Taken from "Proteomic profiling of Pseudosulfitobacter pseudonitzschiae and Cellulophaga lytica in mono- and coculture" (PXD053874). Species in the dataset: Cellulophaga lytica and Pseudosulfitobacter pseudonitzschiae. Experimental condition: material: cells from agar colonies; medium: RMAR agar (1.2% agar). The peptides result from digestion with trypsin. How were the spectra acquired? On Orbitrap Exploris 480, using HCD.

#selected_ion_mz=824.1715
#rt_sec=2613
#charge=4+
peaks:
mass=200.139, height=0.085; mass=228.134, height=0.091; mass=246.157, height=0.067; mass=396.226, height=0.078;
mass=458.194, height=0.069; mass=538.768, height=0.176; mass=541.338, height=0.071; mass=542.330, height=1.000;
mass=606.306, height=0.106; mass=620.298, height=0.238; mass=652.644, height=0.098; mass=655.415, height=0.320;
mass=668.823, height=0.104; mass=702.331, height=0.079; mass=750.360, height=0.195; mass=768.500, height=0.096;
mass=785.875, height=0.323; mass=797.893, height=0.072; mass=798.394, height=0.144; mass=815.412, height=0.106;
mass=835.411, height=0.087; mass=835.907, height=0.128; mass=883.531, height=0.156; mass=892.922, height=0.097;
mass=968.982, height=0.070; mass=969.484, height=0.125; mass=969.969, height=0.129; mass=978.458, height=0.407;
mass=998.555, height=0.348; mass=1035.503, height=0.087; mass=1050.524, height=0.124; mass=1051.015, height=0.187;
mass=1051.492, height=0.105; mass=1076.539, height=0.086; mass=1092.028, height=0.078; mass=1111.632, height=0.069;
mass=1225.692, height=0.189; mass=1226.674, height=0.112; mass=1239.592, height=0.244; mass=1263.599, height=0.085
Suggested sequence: ALNHEHIFNYPYAVDNGINLDDILPGLQK
Probability: 99%
Chemical formula: C150H225N39O45 | Calculated mass: 3292.6517 Da | Precursor error: +1.6 ppm | Share of listed intensity explained: 81% | Precursor neutral mass: 3292.657 Da
Interpreted peaks:
ion	m/z
y5	542.33
b17(2+)	978.46
y9	998.56
b13(2+)	785.88
y6	655.42
b10	1239.59
b10(2+)	620.30
b12(2+)	750.36
y11	1225.69
b9(2+)	538.77
y8	883.53
b7-NH3	798.39
b14(2+) M+1	835.91
b26(3+)	969.48
b7	815.41
b11(2+)	668.82
b17(3+)	652.64
b15(2+)	892.92
y7	768.50
internal-LN	228.13
b14(2+)	835.41
b9	1076.54
internal-LN-CO	200.14
b22(2+)	1263.60
b6	702.33
internal-PGLQ	396.23
b19(2+)	1092.03
y10	1111.63